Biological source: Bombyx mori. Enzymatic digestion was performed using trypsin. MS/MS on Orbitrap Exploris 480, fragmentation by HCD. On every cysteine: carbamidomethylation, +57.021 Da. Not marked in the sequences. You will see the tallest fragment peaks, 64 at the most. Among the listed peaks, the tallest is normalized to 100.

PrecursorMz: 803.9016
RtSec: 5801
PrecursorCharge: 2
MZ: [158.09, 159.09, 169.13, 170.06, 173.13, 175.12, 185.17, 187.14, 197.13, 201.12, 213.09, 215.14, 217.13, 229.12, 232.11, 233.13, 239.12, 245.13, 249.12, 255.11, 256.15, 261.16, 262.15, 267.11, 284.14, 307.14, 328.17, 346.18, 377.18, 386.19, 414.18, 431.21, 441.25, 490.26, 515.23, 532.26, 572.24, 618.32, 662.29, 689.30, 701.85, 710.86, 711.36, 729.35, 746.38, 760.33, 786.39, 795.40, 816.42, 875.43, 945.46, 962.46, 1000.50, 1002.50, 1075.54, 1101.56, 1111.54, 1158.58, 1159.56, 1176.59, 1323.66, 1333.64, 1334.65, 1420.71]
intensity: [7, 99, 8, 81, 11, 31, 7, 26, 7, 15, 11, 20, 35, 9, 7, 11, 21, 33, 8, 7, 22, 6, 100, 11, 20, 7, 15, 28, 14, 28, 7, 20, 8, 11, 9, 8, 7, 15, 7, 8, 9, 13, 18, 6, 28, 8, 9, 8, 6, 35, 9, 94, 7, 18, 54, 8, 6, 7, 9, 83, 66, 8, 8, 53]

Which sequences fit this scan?
WPFTLSEQQLDSR - secure, 99%

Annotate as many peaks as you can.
{"158.09": "y(1)-NH3", "159.09": "imm W", "173.13": "LS-CO internal", "175.12": "y(1)", "187.14": "TL-CO internal", "197.13": "TL-H2O internal", "201.12": "LS internal", "215.14": "TL internal", "217.13": "PF-CO internal", "229.12": "LD internal", "245.13": "PF internal", "249.12": "FT internal", "256.15": "a(2)", "262.15": "y(2)", "284.14": "b(2)", "328.17": "PFT-H2O internal", "346.18": "PFT internal", "377.18": "y(3)", "431.21": "b(3)", "490.26": "y(4)", "532.26": "b(4)", "618.32": "y(5)", "701.85": "y(12)-H2O++", "710.86": "y(12)++", "711.36": "y(12)++ isotope", "729.35": "y(6)-NH3", "746.38": "y(6)", "875.43": "y(7)", "962.46": "y(8)", "1075.54": "y(9)", "1158.58": "y(10)-H2O", "1159.56": "y(10)-NH3", "1176.59": "y(10)", "1323.66": "y(11)", "1420.71": "y(12)"}

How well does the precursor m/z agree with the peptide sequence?
Referenced to the computed m/z of 803.8966, the error is +6.2 ppm.

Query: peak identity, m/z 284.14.
It is b(2) at m/z 284.14: the first 2 residues (WP), charge 1+.